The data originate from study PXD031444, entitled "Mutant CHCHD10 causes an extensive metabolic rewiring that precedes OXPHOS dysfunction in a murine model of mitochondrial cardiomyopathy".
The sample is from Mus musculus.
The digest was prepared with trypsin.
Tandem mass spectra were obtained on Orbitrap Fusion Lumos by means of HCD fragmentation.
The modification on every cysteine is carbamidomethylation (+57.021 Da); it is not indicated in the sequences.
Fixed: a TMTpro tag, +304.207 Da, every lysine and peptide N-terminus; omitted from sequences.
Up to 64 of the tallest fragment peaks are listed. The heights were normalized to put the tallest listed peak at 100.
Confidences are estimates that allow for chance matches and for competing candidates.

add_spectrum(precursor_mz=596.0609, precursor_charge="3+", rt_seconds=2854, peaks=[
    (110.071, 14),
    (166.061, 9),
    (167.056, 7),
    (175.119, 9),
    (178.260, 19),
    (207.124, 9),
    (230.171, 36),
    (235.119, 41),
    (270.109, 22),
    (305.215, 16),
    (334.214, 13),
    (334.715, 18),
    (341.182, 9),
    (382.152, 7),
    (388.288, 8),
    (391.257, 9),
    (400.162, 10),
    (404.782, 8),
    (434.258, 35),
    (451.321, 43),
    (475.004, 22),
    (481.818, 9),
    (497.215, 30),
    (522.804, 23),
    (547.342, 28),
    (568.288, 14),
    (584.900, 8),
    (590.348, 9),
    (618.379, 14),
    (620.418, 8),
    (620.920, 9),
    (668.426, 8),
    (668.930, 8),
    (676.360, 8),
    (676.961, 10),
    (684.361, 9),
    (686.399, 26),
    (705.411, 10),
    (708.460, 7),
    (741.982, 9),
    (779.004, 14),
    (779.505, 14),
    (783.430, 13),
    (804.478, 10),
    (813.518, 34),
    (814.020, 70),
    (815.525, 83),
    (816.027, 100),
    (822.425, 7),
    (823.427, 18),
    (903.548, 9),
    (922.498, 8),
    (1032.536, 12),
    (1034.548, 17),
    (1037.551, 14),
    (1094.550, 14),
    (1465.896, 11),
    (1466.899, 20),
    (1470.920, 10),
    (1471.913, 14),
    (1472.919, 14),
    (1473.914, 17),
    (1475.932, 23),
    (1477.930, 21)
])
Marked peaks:
* 451.32 = y1
* 584.90 = y5^2
* 620.42 = y6^2
* 676.96 = y7^2
* 434.26 = b1
* 547.34 = b2
* 618.38 = b3
* 705.41 = b4
* 804.48 = b5
* 903.55 = b6
* 668.43 = b7^2
* 305.22 = intact tag
* 620.92 = y6^2 M+1
* 668.93 = b7^2 M+1
Best candidate: EIASVVKK
Reliability: 0.99
Modifications: only the fixed ones
Elemental formula: C63[13C]21H147N13[15N]6O21
Calculated mass: 1785.1546 Da
Matched intensity: 18%
Cleavages seen: 7 of 7
Source protein: Aspartate aminotransferase, mitochondrial (Got2, P05202)
Organism: Mus musculus
Precursor neutral mass: 1785.161 Da